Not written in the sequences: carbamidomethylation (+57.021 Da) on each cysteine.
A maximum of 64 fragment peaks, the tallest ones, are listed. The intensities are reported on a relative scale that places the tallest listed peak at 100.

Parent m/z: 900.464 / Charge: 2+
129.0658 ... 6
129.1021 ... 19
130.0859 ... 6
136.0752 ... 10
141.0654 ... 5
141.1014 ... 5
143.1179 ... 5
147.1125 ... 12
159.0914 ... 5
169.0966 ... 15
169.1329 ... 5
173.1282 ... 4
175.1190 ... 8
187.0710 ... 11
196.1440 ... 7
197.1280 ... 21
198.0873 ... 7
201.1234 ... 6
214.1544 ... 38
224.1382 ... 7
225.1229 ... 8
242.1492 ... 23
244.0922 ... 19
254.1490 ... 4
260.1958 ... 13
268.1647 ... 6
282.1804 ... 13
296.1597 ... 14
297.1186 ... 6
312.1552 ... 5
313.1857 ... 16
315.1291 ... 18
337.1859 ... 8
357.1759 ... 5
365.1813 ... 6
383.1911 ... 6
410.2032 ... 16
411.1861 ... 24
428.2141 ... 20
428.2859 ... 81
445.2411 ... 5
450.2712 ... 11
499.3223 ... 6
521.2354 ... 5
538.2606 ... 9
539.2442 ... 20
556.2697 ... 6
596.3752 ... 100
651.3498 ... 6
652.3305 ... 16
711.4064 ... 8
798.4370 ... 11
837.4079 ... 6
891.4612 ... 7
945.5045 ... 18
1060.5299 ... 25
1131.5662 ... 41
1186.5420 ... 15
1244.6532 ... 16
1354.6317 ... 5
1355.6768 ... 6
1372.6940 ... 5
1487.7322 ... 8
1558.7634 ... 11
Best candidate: QLADQLADFSDPAPALK (almost certain)
Mods: none
Share of listed intensity explained: 85%
Cleavages seen: 14 of 16
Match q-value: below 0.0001
Taxon: Phaeodactylum tricornutum
Precursor neutral mass: 1798.913 Da
Order not shown by the fragments: Q1-L2, P14-A15
Fragment assignments:
129.1021 → y1-H2O
130.0859 → y1-NH3
141.1014 → internal PA-CO
147.1125 → y1
169.0966 → internal PA
187.0710 → internal AD
214.1544 → a2
224.1382 → b2-H2O
225.1229 → b2-NH3
242.1492 → b2
244.0922 → internal DQ
260.1958 → y2
282.1804 → internal PAL
296.1597 → b3-NH3
313.1857 → b3
315.1291 → internal ADQ
337.1859 → internal PAPA
357.1759 → internal DQL
410.2032 → b4-H2O
411.1861 → b4-NH3
428.2141 → b4
428.2859 → y4
450.2712 → internal PAPAL
499.3223 → y5
538.2606 → b5-H2O
539.2442 → b5-NH3
556.2697 → b5
596.3752 → y6
651.3498 → b6-H2O
652.3305 → b6-NH3
711.4064 → y7
798.4370 → y8
837.4079 → b8-H2O
891.4612 → prec-H2O^2+
945.5045 → y9
1060.5299 → y10
1131.5662 → y11
1186.5420 → b11-H2O
1244.6532 → y12
1354.6317 → b13-H2O
1355.6768 → y13-NH3
1372.6940 → y13
1487.7322 → y14
1558.7634 → y15

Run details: This one is from Phaeodactylum tricornutum. Sample details: material: cells. Protease used: trypsin. Instrument | Q Exactive Plus.